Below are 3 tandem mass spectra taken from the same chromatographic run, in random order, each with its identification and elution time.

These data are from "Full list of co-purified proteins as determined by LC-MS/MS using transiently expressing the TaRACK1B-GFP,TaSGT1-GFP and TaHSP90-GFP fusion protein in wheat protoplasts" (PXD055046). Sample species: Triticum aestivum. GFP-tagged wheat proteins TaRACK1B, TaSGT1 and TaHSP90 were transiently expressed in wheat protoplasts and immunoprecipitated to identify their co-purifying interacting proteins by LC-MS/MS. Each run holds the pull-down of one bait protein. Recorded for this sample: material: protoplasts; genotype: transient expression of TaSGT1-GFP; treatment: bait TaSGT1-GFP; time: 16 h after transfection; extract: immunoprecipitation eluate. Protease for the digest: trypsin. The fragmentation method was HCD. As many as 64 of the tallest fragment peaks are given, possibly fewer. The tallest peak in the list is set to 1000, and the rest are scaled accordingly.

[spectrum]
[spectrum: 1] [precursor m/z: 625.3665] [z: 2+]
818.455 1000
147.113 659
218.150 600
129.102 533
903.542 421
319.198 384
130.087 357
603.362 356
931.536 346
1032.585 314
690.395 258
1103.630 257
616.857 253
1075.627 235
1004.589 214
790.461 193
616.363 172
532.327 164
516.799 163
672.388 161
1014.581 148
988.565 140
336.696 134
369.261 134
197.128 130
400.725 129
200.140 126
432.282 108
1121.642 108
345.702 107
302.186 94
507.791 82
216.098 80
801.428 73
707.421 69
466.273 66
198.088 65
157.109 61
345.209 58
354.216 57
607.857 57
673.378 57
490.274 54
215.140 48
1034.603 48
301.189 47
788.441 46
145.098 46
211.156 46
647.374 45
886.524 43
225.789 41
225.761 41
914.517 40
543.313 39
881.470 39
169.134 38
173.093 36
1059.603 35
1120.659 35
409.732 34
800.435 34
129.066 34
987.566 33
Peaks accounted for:
147.113 y1
218.150 y2
319.198 y3
432.282 y4
647.374 y6
881.470 y8
369.261 b3
532.327 b4
603.362 b5
302.186 b5^2+
690.395 b6
345.702 b6^2+
818.455 b7
409.732 b7^2+
931.536 b8
466.273 b8^2+
1032.585 b9
516.799 b9^2+
1103.630 b10
129.102 y1-H2O
130.087 y1-NH3
200.140 y2-H2O
301.189 y3-H2O
543.313 y5-NH3
1075.627 y10-H2O
672.388 b6-H2O
336.696 b6-H2O^2+
800.435 b7-H2O
801.428 b7-NH3
400.725 b7-H2O^2+
914.517 b8-NH3
1014.581 b9-H2O
507.791 b9-H2O^2+
790.461 a7
903.542 a8
1004.589 a9
616.363 prec-H2O^2+
616.857 prec-NH3^2+
145.098 internal-TA-CO
173.093 internal-TA
197.128 internal-LT-H2O
198.088 internal-SQ-H2O
215.140 internal-LT
216.098 internal-SQ
Sequence: RVIYASQLTAK
Confidence in the match: 99%
tR = 21.6 min

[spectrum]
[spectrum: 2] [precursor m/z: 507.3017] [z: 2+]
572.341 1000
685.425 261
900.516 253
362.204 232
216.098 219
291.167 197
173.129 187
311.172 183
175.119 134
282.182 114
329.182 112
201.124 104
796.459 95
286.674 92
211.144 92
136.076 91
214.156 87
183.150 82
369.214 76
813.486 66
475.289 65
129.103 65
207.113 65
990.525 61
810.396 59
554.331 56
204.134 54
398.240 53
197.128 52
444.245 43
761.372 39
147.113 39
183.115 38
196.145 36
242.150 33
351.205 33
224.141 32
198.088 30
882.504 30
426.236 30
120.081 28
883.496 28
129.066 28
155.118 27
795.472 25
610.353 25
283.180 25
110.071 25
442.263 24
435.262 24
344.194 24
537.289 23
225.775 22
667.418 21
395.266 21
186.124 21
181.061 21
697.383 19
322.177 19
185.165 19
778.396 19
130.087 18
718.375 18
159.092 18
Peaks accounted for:
147.113 y1
204.134 y2
291.167 y3
362.204 y4
475.289 y5
572.341 y6
286.674 y6^2+
685.425 y7
813.486 y8
900.516 y9
201.124 b2
329.182 b3
442.263 b4
129.103 y1-H2O
130.087 y1-NH3
186.124 y2-H2O
344.194 y4-H2O
554.331 y6-H2O
667.418 y7-H2O
795.472 y8-H2O
796.459 y8-NH3
398.240 y8-H2O^2+
882.504 y9-H2O
883.496 y9-NH3
183.115 b2-H2O
311.172 b3-H2O
173.129 a2
183.150 internal-LP-CO
198.088 internal-SQ-H2O
211.144 internal-LP
214.156 internal-QL-CO
216.098 internal-SQ
242.150 internal-QL
282.182 internal-PLA
369.214 internal-PLAS
395.266 internal-LPLA
426.236 internal-SQLP
Sequence: ISQLPLASGK
Confidence in the match: 99%
tR = 29.4 min

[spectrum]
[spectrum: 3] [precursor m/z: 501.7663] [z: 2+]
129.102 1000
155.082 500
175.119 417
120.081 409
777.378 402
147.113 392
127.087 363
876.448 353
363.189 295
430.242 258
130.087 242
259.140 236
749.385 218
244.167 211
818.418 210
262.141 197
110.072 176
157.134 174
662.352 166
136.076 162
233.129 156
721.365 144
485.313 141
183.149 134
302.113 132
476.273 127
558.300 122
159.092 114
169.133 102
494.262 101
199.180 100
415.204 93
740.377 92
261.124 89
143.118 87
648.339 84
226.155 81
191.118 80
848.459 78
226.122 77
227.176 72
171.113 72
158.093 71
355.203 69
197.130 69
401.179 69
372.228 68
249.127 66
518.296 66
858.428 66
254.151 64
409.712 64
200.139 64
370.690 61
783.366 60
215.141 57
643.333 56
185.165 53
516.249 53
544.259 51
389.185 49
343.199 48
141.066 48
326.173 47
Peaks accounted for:
147.113 y1
244.167 y2
372.228 y3
648.339 y5
749.385 y6
848.459 y7
155.082 b2
254.151 b3
355.203 b4
129.102 y1-H2O
130.087 y1-NH3
127.087 a2
226.155 a3
120.081 F immonium
Sequence: GPVTFEQPK
Confidence in the match: 99%
tR = 24.5 min